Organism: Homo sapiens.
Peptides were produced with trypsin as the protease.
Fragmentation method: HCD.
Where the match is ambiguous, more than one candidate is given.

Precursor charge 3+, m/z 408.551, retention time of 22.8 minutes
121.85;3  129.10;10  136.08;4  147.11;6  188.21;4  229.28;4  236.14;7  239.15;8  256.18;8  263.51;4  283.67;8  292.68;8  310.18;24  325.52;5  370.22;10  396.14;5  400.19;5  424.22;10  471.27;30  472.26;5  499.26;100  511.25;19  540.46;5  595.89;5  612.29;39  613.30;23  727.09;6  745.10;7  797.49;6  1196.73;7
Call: VRNEITSNYK
ID confidence: firm
PTMs: none | Explained intensity: 71% | Bonds covered: 8 of 9 | Neutral mass: 1222.631 Da
Assignments: y1-H2O 129.10, Y immonium 136.08, y1 147.11, b2-NH3 239.15, b2 256.18, y2 310.18, b3 370.22, int. RNE 400.19, y3 424.22, a4 471.27, b4 499.26, y4 511.25, y5 612.29